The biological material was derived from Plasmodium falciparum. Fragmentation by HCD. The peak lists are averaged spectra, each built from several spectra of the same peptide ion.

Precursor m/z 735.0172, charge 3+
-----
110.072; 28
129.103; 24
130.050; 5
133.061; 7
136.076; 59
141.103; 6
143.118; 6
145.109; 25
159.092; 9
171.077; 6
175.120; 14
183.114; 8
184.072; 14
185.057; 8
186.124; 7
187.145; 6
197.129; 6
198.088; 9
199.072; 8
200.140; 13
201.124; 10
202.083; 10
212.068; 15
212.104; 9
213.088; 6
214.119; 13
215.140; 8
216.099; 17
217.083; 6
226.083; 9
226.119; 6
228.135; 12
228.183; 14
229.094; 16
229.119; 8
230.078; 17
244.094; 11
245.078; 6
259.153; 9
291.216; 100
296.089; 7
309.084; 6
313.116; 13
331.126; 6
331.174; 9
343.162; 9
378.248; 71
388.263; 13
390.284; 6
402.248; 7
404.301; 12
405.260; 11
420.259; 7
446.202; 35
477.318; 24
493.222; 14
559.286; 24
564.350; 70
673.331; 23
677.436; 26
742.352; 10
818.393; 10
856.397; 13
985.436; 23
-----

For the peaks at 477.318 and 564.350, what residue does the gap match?
Subtraction gives 87.032, which matches the residue mass of serine (S) (87.032).

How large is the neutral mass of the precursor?
With 1.00728 as the proton mass, (m/z − 1.00728) × 3 = 2202.030 Da.

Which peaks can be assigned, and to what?
145.11 cleaved tag, 183.11 LS-H2O internal, 187.15 TL-CO internal, 197.13 TL-H2O internal, 198.09 NT-H2O internal, 200.14 LN-CO internal, 201.12 LS internal, 202.08 DN-CO internal, 215.14 TL internal, 216.10 NT internal, 226.08 NE-H2O internal, 228.14 LN internal, 229.12 DL internal, 230.08 DN internal, 244.09 NE internal, 291.22 y1, 313.12 DNT-H2O internal, 331.13 DNT internal, 331.17 b2, 343.16 DLN internal, 378.25 y2, 446.20 b3, 477.32 y3, 559.29 b4, 564.35 y4, 673.33 b5, 677.44 y5, 742.35 b6-H3PO4, 856.40 b7-H3PO4, 985.44 b8-H3PO4

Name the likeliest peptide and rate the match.
  (+144.10)-ADDLNS(+79.97)NELDNTLSVSK(+144.10) (prob. 99%)

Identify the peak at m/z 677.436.
m/z 677.436, ion y5, the last 5 residues (LSVSK), charge 1+.

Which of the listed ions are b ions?
b2, b3, b4 and b5.

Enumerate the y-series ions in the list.
y1, y2, y3, y4 and y5.